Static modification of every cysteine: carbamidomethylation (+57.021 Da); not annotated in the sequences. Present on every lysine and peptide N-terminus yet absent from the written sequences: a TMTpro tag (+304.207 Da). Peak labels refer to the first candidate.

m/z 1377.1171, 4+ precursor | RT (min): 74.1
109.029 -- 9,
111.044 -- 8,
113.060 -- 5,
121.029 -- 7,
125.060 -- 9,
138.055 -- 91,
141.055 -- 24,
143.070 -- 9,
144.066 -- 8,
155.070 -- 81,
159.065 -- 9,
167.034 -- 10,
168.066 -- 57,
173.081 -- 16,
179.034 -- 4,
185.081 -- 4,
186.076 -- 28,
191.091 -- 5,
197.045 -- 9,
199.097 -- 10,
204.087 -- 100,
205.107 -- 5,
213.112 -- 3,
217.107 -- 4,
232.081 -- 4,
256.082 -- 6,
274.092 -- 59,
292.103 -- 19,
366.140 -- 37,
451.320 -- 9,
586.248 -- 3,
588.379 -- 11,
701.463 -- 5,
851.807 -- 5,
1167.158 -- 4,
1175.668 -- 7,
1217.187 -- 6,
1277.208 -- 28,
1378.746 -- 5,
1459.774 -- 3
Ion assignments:
138.06  HexNAc fragment oxonium
144.07  HexNAc fragment oxonium
168.07  HexNAc-2H2O oxonium
186.08  HexNAc-H2O oxonium
204.09  HexNAc oxonium
274.09  NeuAc-H2O oxonium
292.10  NeuAc oxonium
366.14  HexHexNAc oxonium
451.32  y1
588.38  y2
701.46  y3
851.81  Y1^3
1175.67  Y0^2
1277.21  Y1^2
1378.75  Y2^2
1459.77  Y3^2
Possible sequences:
* GLGFNLTELAEAEIHK plus an N-glycan near 3155 Da; its composition is open: 90%
Observed mass: 5504.439 Da

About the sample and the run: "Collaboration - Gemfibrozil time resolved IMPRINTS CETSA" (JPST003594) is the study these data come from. The sample comes from Homo sapiens. Experimental condition: strain: PC3; fraction: 8. enzyme=trypsin. Instrument and fragmentation method: Q Exactive, HCD.